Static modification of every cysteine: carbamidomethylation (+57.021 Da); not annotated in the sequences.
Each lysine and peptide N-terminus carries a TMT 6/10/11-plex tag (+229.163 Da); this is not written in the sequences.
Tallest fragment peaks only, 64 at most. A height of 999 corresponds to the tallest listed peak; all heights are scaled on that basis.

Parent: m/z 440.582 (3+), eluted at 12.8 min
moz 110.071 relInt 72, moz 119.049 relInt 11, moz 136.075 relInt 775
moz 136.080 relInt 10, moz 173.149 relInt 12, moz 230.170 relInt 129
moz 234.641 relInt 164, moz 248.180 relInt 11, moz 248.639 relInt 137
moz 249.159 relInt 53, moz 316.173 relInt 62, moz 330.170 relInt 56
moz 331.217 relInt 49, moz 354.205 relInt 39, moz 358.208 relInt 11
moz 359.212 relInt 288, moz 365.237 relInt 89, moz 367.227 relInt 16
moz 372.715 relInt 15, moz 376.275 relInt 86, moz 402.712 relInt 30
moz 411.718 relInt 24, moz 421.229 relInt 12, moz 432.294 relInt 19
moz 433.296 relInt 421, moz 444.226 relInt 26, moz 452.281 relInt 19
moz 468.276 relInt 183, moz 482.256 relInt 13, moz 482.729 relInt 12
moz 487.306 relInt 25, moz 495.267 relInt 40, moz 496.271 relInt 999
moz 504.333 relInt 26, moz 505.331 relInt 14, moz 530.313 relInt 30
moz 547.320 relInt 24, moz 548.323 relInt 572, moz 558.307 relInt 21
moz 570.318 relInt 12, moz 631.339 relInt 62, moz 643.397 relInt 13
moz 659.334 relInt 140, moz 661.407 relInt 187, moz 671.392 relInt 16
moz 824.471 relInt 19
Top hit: EHYLDGK
Certainty: firm, 99%
PTMs: only the fixed ones
Calculated monoisotopic mass: 1318.7287 Da
Explained intensity: 84%
Bond coverage: 6 of 6
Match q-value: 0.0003
Protein match: RRM domain-containing protein (CTHT_0062490, G0SE55)
Precursor neutral mass: 1318.724 Da
What each peak is: 376.275 = y1 +K; 433.296 = y2 +G; 548.323 = y3 +D; 661.407 = y4 +L; 824.471 = y5 +Y; 359.212 = b1 +E; 496.271 = b2 +H; 248.639 = b2(2+); 659.334 = b3 +Y; 330.170 = b3(2+); 444.226 = b5(2+) +LD; 530.313 = y3-18; 643.397 = y4-18; 331.217 = a1; 468.276 = a2; 631.339 = a3; 110.071 = immonium H; 136.075 = immonium Y; 230.170 = cleaved tag

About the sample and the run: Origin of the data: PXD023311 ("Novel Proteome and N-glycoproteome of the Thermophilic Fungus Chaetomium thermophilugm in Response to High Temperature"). Species: Thermochaetoides thermophila. Sample details: strain: CGMCC 3.17990; material: mycelium; medium: CCM medium; time: 3 days growth; temperature: 30, 50 and 55 °C mixed in one TMT set; fraction: 11. Digestion was done with trypsin. Peptides were fragmented with HCD and the spectra were recorded on Q Exactive Plus.